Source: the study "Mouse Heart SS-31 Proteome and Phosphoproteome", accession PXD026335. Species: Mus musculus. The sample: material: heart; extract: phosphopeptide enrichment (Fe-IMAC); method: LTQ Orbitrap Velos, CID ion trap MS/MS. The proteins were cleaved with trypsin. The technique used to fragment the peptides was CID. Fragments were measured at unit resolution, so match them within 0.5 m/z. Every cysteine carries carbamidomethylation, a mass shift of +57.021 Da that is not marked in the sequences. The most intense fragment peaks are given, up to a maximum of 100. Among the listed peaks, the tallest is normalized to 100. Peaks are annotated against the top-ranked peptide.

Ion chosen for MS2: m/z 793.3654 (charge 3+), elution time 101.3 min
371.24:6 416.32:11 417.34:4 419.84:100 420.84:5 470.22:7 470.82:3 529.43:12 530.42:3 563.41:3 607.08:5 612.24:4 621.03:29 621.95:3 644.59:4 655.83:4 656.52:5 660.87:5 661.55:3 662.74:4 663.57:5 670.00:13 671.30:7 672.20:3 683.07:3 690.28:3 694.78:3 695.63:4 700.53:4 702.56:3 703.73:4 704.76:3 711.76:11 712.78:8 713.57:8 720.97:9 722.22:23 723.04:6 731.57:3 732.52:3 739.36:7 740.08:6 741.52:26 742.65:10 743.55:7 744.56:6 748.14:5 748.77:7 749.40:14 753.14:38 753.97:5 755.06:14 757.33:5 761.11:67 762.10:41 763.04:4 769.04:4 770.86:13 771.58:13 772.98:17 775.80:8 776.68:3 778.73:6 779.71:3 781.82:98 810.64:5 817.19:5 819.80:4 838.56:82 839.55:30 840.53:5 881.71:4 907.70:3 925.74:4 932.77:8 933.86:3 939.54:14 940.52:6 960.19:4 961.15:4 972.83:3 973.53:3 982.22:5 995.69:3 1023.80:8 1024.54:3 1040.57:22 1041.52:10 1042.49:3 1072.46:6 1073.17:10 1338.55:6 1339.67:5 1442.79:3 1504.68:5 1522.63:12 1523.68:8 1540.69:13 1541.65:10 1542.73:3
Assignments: 416.32 [y4] | 529.43 [y5] | 741.52 [y7] | 838.56 [y8] | 419.84 [y8^2] | 939.54 [y9] | 1040.57 [y10] | 663.57 [y12^2] | 817.19 [y15^2] | 881.71 [y16^2] | 1338.55 [b12] | 670.00 [b12^2] | 1540.69 [b14] | 621.03 [b12-H3PO4^2] | 671.30 [b13-H3PO4^2] | 1442.79 [b14-H3PO4] | 1522.63 [b14-H2O] | 722.22 [b14-H3PO4^2] | 770.86 [b14^2 or b15-H3PO4^2] | 761.11 [parent-H3PO4^3] | 417.34 [y4 isotope] | 530.42 [y5 isotope] | 742.65 [y7 isotope] | 839.55 [y8 isotope] | 940.52 [y9 isotope] | 1041.52 [y10 isotope] | 1339.67 [b12 isotope] | 1523.68 [b14-H2O isotope] | 1541.65 [b14 isotope]
Best match: SFGS[Phospho]GTELGHWVTTPPDIPGSR (moderate); else S[Phospho]FGSGTELGHWVTTPPDIPGSR (very low); else SFGSGT[Phospho]ELGHWVTTPPDIPGSR (very low)
Organism: Mus musculus | Measured neutral mass: 2377.074 Da